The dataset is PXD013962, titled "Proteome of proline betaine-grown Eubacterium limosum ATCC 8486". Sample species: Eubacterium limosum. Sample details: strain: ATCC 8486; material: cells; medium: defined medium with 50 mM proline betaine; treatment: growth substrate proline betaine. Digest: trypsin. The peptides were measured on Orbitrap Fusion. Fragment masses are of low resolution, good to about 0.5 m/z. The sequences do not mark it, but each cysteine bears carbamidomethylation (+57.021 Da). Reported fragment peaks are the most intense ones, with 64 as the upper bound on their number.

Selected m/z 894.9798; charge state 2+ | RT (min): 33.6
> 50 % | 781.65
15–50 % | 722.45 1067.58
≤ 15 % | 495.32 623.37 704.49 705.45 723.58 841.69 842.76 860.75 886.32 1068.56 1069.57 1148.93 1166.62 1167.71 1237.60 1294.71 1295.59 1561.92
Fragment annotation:
1067.58 → y9
1166.62 → y10
1294.71 → y12
1561.92 → y15
781.65 → y15^2
495.32 → b5
623.37 → b7
722.45 → b8
704.49 → b8-18
705.45 → b8-17
723.58 → b8+i
1068.56 → y9+i
1167.71 → y10+i
1295.59 → y12+i
Proposed peptide: NIPGLGAVPESPIYFSK
How sure: 0.90
Mods: none
Chemical formula: C84H129N19O24
Error: -0.4 ppm
Matched intensity: 91%
Bonds covered: 4 of 16
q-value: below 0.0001
Source protein: Hydrolase (B2M23_05780, A0AAC9W2F5)
Protein positions: 103-119
Taxon: Eubacterium limosum